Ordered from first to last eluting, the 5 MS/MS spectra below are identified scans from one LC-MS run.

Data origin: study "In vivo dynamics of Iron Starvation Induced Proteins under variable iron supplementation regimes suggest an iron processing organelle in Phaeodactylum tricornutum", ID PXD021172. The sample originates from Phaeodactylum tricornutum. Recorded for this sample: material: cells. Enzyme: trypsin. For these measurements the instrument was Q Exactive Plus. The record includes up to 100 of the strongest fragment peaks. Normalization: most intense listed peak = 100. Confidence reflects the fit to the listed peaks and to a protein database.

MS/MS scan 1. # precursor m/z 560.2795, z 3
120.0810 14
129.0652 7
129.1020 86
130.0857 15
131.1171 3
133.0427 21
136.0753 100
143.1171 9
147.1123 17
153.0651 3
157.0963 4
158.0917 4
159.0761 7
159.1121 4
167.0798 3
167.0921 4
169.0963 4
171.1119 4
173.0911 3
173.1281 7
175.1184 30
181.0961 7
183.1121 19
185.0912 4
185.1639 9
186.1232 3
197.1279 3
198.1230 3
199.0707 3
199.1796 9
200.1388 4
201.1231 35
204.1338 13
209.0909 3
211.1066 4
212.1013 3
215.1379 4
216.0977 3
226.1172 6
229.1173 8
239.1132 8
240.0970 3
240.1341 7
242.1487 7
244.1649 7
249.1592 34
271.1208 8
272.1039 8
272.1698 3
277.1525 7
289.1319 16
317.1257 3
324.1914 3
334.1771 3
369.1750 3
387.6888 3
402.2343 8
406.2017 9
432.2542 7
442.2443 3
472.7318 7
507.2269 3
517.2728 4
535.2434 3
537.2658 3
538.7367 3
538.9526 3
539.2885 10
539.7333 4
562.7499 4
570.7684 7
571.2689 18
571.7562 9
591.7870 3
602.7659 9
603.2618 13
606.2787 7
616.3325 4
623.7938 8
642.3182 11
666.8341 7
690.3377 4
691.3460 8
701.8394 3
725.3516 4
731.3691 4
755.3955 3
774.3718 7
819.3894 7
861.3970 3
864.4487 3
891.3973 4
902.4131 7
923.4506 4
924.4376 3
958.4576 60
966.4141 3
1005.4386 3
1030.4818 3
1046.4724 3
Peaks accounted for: 175.1184 [y1 +R] | 406.2017 [y4 +SSG] | 535.2434 [y5 +E] | 606.2787 [y6 +A] | 774.3718 [y8 +PA] | 387.6888 [y8^2] | 861.3970 [y9 +S] | 958.4576 [y10 +P] | 623.7938 [y12^2 +C[+57.0215]K] | 701.8394 [y14^2 +GV] | 277.1525 [b2 +YL] | 334.1771 [b3 +G] | 537.2658 [b10^2] | 158.0917 [y1-NH3] | 249.1592 [a2] | 240.1341 [internal PAA] | 317.1257 [internal GVC[+57.0215]] | 369.1750 [internal PAAE] | 133.0427 [imm(C(cam))] | 136.0753 [imm(Y)]
Peptide: YLGVC[+57.0215]KPSPAAESSGR, secure, 99%

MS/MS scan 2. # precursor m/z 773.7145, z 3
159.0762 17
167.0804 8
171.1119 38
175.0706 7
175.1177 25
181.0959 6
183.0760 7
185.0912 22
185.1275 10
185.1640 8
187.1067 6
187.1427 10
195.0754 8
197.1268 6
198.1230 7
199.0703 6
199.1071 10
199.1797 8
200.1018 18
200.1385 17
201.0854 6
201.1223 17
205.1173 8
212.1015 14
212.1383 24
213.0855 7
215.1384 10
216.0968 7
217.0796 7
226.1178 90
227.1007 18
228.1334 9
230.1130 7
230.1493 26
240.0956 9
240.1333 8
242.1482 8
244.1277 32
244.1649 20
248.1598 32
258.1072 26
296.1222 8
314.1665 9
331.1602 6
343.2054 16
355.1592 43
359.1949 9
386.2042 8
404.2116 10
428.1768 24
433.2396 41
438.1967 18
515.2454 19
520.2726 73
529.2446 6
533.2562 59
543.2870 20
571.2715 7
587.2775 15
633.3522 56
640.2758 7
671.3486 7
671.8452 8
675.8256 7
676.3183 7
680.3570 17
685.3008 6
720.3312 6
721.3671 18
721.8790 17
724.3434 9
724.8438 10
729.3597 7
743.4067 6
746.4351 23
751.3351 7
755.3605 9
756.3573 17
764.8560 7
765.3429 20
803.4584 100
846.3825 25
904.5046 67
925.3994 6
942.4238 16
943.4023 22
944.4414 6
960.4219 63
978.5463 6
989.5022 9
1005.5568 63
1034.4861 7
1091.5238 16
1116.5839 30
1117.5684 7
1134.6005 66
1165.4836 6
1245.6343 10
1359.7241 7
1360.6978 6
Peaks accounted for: 248.1598 [y2 +TK] | 433.2396 [y4 +GQ] | 520.2726 [y5 +S] | 633.3522 [y6 +L] | 746.4351 [y7 +L] | 803.4584 [y8 +G] | 904.5046 [y9 +T] | 1005.5568 [y10 +T] | 1134.6005 [y11 +E] | 1359.7241 [y13 +PQ] | 680.3570 [y13^2] | 175.0706 [b2 +SS] | 404.2116 [b4 +TK] | 533.2562 [b5 +E] | 846.3825 [b8 +PSE] | 960.4219 [b9 +N] | 529.2446 [b10^2 +P] | 230.1493 [y2-H2O] | 359.1949 [y3-NH3] | 1116.5839 [y11-H2O] | 1117.5684 [y11-NH3] | 1245.6343 [y12-NH3] | 671.3486 [y13-H2O^2] | 671.8452 [y13-NH3^2] | 258.1072 [b3-H2O] | 386.2042 [b4-H2O] | 515.2454 [b5-H2O] | 942.4238 [b9-H2O] | 943.4023 [b9-NH3] | 159.0762 [internal TG] | 167.0804 [internal PS-H2O] | 171.1119 [internal GL] | 185.0912 [internal PS] | 198.1230 [internal PQ-CO] | 199.0703 [internal SE-H2O] | 199.1071 [internal EP-CO] | 201.1223 [internal LS] | 212.1015 [internal NP] | 217.0796 [internal SE] | 226.1178 [internal PQ] | 227.1007 [internal EP] | 230.1130 [internal QT] | 355.1592 [internal PQE] | 428.1768 [internal PSEN]
Peptide: SSTKEPSENPQETTGLLSGQTK, secure, 99%

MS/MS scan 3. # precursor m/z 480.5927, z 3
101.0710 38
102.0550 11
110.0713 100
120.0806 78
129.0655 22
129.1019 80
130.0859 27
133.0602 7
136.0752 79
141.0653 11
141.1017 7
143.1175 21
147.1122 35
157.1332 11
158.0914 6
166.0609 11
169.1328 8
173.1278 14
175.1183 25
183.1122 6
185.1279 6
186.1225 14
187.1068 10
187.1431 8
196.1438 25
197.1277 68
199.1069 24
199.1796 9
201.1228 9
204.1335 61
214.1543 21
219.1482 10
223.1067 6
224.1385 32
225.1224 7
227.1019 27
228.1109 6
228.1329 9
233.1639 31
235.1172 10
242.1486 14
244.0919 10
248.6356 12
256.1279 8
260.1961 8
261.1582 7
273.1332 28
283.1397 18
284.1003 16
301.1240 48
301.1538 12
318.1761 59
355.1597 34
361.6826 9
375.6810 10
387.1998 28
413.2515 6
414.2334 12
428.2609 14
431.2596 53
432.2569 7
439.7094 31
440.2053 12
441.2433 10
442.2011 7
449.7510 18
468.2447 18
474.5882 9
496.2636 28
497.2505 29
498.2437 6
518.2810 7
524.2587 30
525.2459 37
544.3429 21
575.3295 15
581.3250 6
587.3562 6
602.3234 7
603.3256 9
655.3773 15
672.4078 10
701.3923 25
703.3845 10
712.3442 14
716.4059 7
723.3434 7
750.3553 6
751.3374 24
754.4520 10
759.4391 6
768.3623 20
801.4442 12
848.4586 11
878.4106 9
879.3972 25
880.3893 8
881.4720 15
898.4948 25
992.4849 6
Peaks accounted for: 147.1122 [y1 +K] | 204.1335 [y2 +G] | 318.1761 [y3 +N] | 431.2596 [y4 +I] | 544.3429 [y5 +I] | 672.4078 [y6 +Q] | 801.4442 [y7 +E] | 898.4948 [y8 +P] | 449.7510 [y8^2] | 518.2810 [y9^2 +H] | 242.1486 [b2 +QL] | 768.3623 [b6] | 129.1019 [y1-H2O] | 130.0859 [y1-NH3] | 186.1225 [y2-H2O] | 187.1068 [y2-NH3] | 413.2515 [y4-H2O] | 414.2334 [y4-NH3] | 655.3773 [y6-NH3] | 881.4720 [y8-NH3] | 441.2433 [y8-NH3^2] | 224.1385 [b2-H2O] | 225.1224 [b2-NH3] | 387.1998 [b3-H2O] | 524.2587 [b4-H2O] | 525.2459 [b4-NH3] | 750.3553 [b6-H2O] | 751.3374 [b6-NH3] | 375.6810 [b6-H2O^2] | 878.4106 [b7-H2O] | 879.3972 [b7-NH3] | 439.7094 [b7-H2O^2] | 440.2053 [b7-NH3^2] | 992.4849 [b8-NH3] | 101.0710 [a1] | 214.1543 [a2] | 474.5882 [p-H2O^3] | 199.1069 [internal PE-CO] | 227.1019 [internal PE] | 228.1329 [internal IN] | 235.1172 [internal HP] | 355.1597 [internal PEQ] | 468.2447 [internal PEQI] | 581.3250 [internal PEQII] | 102.0550 [imm(E)] | 110.0713 [imm(H)] | 136.0752 [imm(Y)]
Peptide: QLYHPEQIINGK, secure, 99%

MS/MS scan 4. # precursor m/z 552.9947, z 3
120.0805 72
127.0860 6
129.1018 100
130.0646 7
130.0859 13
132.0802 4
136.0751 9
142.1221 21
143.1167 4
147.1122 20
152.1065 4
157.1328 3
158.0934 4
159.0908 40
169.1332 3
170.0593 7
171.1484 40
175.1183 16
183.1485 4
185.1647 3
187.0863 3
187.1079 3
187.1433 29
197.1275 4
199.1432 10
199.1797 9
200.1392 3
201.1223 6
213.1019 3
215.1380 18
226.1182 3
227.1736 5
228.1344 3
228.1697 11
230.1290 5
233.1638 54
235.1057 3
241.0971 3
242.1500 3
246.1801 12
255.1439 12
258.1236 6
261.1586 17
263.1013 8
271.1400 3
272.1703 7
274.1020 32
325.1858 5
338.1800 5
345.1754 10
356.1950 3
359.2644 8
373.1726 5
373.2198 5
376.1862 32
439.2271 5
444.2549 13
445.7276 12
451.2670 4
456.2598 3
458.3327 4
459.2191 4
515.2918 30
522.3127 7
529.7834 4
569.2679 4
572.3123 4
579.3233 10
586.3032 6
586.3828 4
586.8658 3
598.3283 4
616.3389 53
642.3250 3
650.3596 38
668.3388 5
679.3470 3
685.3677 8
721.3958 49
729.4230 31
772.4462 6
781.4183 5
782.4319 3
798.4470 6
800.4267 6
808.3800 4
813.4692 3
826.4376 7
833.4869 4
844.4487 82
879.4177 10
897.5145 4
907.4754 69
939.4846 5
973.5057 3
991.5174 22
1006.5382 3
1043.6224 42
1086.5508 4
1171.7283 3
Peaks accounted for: 147.1122 [y1 +K] | 246.1801 [y2 +V] | 359.2644 [y3 +L] | 458.3327 [y4 +V] | 833.4869 [y7 +NNF] | 1043.6224 [y9 +PL] | 522.3127 [y9^2] | 1171.7283 [y10 +K] | 772.4462 [y14^2] | 215.1380 [b2 +IT] | 129.1018 [y1-H2O] | 130.0859 [y1-NH3] | 228.1697 [y2-H2O] | 197.1275 [b2-H2O] | 187.1433 [a2] | 120.0805 [imm(F)]
Peptide: ITGDVKPLNNFVLVK, secure, 99%
Likely also present: IFDLTAATPR, 2+, precursor 552.81. Ions: 175.1183 [y1] | 261.1586 [b2] | 272.1703 [y2] | 373.2198 [y3] | 376.1862 [b3] | 444.2549 [y4] | 515.2918 [y5] | 616.3389 [y6] | 729.4230 [y7] | 844.4487 [y8] | 991.5174 [y9]

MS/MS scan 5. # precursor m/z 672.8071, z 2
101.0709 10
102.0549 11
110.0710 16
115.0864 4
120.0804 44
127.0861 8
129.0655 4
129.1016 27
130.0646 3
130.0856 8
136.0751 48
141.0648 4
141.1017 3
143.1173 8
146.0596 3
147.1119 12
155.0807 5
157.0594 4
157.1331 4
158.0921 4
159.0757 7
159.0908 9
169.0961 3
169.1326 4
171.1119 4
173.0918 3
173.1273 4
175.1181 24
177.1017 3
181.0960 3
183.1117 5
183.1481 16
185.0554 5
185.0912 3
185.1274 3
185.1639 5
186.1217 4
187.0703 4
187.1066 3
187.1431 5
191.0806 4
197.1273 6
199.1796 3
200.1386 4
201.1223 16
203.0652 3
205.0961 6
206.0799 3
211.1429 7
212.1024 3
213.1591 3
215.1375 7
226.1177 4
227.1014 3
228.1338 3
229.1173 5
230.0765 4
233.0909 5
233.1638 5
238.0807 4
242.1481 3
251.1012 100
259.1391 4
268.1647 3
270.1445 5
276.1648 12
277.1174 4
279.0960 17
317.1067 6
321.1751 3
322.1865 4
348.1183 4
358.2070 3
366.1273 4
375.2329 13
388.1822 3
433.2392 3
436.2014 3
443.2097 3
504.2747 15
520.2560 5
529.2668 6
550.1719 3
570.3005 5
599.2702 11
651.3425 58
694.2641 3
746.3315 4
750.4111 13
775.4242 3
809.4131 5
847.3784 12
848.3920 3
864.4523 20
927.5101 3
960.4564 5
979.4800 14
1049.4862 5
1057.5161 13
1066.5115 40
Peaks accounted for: 175.1181 [y1 +R] | 276.1648 [y2 +T] | 375.2329 [y3 +V] | 504.2747 [y4 +E] | 651.3425 [y5 +F] | 750.4111 [y6 +V] | 864.4523 [y7 +N] | 979.4800 [y8 +D] | 1066.5115 [y9 +S] | 279.0960 [b2 +DY] | 366.1273 [b3 +S] | 694.2641 [b6 +DNV] | 158.0921 [y1-NH3] | 259.1391 [y2-NH3] | 358.2070 [y3-NH3] | 1049.4862 [y9-NH3] | 348.1183 [b3-H2O] | 251.1012 [a2] | 173.1273 [internal VT-CO] | 183.1117 [internal VT-H2O] | 185.0554 [internal SD-H2O] | 201.1223 [internal VT] | 203.0652 [internal SD] | 229.1173 [internal EV] | 230.0765 [internal DN] | 277.1174 [internal FE] | 317.1067 [internal SDN] | 102.0549 [imm(E)] | 120.0804 [imm(F)] | 136.0751 [imm(Y)]
Peptide: DYSDNVFEVTR, secure, 99%
Likely also present: SSIPLTFYDSSK, 2+, precursor 672.84. Ions: 147.1119 [y1] | 321.1751 [y3] | 436.2014 [y4] | 746.3315 [y6] | 847.3784 [y7] | 960.4564 [y8] | 1057.5161 [y9]